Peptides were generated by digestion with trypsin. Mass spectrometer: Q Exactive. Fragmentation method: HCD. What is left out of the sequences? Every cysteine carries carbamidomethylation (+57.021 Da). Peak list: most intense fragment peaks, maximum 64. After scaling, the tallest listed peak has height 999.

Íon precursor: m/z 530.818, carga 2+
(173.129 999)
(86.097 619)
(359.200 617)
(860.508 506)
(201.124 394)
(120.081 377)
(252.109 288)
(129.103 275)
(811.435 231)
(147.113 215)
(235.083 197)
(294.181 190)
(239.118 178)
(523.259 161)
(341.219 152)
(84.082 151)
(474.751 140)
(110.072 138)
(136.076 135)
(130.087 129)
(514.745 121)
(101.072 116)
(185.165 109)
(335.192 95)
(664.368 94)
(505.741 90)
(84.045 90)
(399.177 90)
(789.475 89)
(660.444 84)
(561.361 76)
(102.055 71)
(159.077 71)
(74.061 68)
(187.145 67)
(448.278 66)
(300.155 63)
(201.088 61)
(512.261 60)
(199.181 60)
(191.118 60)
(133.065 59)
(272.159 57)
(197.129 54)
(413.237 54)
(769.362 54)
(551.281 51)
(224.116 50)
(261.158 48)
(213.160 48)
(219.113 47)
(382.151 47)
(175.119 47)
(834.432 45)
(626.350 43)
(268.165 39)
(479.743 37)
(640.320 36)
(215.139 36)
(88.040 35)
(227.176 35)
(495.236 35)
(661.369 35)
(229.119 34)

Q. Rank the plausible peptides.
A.
1. TVAEVILSTK (0.99)

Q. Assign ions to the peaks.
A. a2 173.13, immonium L/I 86.10, y8 860.51, b2 201.12, y1-18 129.10, y1 147.11, immonium K-17 84.08, y1-17 130.09, y3 335.19, immonium E-18 84.05, y7 789.48, y5 561.36, immonium E 102.06, a1 74.06, y4 448.28, int. VAE 300.16, b3 272.16, int. AEVI 413.24

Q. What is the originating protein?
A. Ribosomal RNA-processing protein 12 (RRP12, Q12754), residues 826 to 835.

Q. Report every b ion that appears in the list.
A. b2 and b3.

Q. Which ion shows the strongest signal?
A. The ion a2 accounts for m/z 173.129: the first 2 residues (TV), charge 1+, minus CO.

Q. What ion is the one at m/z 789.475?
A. You are looking at y7 at m/z 789.475, which corresponds to the last 7 residues (EVILSTK), charge 1+.